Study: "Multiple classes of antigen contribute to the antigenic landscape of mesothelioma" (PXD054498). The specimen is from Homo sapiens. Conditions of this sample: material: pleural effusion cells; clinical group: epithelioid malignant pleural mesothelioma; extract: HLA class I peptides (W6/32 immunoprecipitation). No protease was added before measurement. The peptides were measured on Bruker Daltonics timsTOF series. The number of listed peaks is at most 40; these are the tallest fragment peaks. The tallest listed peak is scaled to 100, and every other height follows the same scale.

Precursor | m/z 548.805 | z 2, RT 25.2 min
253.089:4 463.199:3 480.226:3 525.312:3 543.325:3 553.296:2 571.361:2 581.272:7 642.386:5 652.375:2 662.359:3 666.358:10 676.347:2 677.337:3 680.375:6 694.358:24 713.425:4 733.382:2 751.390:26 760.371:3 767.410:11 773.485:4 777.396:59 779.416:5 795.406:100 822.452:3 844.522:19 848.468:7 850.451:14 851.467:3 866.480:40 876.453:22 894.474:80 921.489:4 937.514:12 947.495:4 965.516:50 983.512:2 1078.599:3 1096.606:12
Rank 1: DHARTITVAL
Reliability: 99%
PTMs: none; Backbone bonds with an ion: 8 of 9; Protein: Alanine--tRNA ligase, cytoplasmic (AARS1, P49588); Protein positions: 300-309; Protein's organism: Homo sapiens; Observed mass: 1095.595 Da; Order taken from the database: D1-H2
Annotated peaks: 773.485 y7, 844.522 y8, 253.089 b2, 480.226 b4, 581.272 b5, 694.358 b6, 795.406 b7, 894.474 b8, 965.516 b9, 463.199 b4-NH3, 676.347 b6-H2O, 677.337 b6-NH3, 777.396 b7-H2O, 876.453 b8-H2O, 947.495 b9-H2O, 666.358 a6, 767.410 a7, 866.480 a8, 937.514 a9, 1096.606 p